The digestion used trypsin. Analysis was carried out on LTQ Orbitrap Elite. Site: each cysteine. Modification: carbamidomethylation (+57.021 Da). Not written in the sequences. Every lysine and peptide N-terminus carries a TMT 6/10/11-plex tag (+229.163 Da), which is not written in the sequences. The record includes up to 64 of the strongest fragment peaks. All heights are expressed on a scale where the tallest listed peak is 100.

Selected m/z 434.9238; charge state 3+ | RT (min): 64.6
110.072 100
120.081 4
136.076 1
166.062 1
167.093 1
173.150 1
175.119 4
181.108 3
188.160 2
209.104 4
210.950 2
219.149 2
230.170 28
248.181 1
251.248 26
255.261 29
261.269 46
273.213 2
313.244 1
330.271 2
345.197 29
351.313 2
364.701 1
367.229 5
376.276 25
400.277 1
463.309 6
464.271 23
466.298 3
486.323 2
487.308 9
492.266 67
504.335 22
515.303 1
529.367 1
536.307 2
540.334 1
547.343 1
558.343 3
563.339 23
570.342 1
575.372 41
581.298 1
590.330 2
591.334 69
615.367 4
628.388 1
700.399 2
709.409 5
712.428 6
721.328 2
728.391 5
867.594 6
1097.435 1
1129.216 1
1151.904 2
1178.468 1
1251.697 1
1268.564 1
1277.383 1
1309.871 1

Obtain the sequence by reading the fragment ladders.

With m/z 434.9238 and charge 3+, the precursor has a neutral mass of 1301.750 Da.

The y ladder begins at 19.018 (water plus a proton) and is read from the C-terminus:
y1 376.276: +357.258 = K(+229.16)
y2 504.335: +128.059 = Q
y3 575.372: +71.037 = A
y4 712.428: +137.056 = H
Remainder from the last y ion to MH+: 590.33 = a gap, not read here

b series, read from the N-terminus, beginning at a proton (1.007):
b1 345.197: +344.190 = D with the terminal +229.16
b2 492.266: +147.069 = F
b3 591.334: +99.068 = V
b4 728.391: +137.057 = H
From the end of the b ladder to the whole peptide (MH+, less water): 556.36 = a gap, not read here

Calculated mass 1301.750 Da; matched peptide DFVHAQK.

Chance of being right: 0.99
Identified fragments:
mz,ion
110.072,immonium H
120.081,immonium F
181.108,internal HA-CO
209.104,internal HA
230.170,cleaved tag
345.197,b(1)
364.701,b(4)^2
376.276,y(1)
464.271,a(2)
486.323,y(2)-H2O
487.308,y(2)-NH3
492.266,b(2)
504.335,y(2)
558.343,y(3)-NH3
563.339,a(3)
575.372,y(3)
591.334,b(3)
700.399,a(4)
712.428,y(4)
728.391,b(4)